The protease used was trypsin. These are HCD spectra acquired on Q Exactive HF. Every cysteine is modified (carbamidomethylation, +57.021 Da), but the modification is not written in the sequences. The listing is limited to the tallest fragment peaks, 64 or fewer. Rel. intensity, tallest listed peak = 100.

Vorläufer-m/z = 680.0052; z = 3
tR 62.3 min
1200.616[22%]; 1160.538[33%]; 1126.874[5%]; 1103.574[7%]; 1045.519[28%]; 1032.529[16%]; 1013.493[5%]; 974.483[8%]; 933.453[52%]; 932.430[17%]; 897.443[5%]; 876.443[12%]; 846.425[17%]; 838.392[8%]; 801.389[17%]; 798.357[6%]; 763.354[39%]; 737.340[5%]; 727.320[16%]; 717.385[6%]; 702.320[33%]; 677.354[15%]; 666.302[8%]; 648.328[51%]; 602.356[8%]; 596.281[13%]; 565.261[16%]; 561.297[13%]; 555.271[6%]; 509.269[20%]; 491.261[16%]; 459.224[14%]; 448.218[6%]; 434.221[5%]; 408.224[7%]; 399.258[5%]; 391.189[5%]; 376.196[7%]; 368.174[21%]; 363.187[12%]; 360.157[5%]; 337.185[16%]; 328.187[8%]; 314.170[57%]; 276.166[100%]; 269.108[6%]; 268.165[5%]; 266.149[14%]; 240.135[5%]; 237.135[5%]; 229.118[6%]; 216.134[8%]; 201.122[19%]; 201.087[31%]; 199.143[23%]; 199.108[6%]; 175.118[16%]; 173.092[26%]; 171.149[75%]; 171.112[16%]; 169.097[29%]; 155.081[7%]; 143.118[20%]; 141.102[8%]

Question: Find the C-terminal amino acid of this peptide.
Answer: That is arginine (R).

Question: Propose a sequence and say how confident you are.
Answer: {"AEEPPAAATPAVGLDSGLDTR": "near certain, 99%"}

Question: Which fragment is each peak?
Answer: y1 at 175.118 | y2 at 276.166 | y3 at 391.189 | y5 at 561.297 | y6 at 648.328 | y7 at 763.354 | y8 at 876.443 | y9 at 933.453 | y10 at 1032.529 | y11 at 1103.574 | y12 at 1200.616 | b2 at 201.087 | b7 at 666.302 | b8 at 737.340 | b9 at 838.392 | y18-17^2+ at 846.425 | a2 at 173.092 | internal-PAA at 240.135 | internal-PPA at 266.149 | internal-PAV at 268.165 | internal-PPAA at 337.185 | internal-PPAAA at 408.224 | internal-PPAAAT at 509.269

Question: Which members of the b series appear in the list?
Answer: b2, b7, b8 and b9.

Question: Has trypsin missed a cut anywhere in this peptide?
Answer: No, none.

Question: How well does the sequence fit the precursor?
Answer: Theoretical m/z 680.0078; mass error -3.8 ppm.